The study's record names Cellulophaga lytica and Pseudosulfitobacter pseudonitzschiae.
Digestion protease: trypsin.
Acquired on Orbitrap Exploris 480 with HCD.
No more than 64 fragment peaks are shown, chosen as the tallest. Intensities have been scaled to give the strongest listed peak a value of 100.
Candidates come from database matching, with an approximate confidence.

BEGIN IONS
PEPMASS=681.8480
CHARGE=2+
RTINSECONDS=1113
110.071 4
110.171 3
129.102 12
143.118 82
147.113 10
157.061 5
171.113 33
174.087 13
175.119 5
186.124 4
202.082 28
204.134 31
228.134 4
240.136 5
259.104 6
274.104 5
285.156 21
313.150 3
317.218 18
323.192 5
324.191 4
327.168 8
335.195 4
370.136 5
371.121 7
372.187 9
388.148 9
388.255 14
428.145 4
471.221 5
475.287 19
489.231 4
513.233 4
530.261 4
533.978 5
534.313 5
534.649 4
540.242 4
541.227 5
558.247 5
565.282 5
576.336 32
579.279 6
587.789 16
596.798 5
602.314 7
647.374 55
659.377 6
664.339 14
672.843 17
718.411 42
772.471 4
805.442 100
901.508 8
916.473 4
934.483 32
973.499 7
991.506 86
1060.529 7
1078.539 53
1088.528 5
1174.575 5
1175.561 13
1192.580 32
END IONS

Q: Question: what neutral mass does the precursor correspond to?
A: 1361.681 Da, calculated as (m/z − 1.00728) × 2.

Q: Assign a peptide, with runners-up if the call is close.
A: GINSGESAATSALGK (0.99)

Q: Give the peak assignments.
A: 129.102 (y1-H2O) | 143.118 (a2) | 147.113 (y1) | 171.113 (b2) | 174.087 (int(NS-CO)) | 186.124 (y2-H2O) | 202.082 (int(NS)) | 204.134 (y2) | 228.134 (int(IN)) | 259.104 (int(NSG)) | 274.104 (int(SGE)) | 285.156 (b3) | 317.218 (y3) | 324.191 (y7++) | 372.187 (b4) | 388.148 (int(NSGE)) | 388.255 (y4) | 475.287 (y5) | 530.261 (a6) | 540.242 (b6-H2O) | 541.227 (b6-NH3) | 558.247 (b6) | 576.336 (y6) | 587.789 (y13-H2O++) | 596.798 (y13++) | 647.374 (y7) | 672.843 (p-H2O++) | 718.411 (y8) | 805.442 (y9) | 916.473 (y10-H2O) | 934.483 (y10) | 973.499 (y11-H2O) | 991.506 (y11) | 1060.529 (y12-H2O) | 1078.539 (y12) | 1174.575 (y13-H2O) | 1175.561 (y13-NH3) | 1192.580 (y13)

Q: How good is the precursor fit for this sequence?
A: From the calculated m/z, 681.8466, an error of +2.0 ppm follows.

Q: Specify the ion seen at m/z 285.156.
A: Assignment for m/z 285.156: b3, i.e. the first 3 residues (GIN), charge 1+.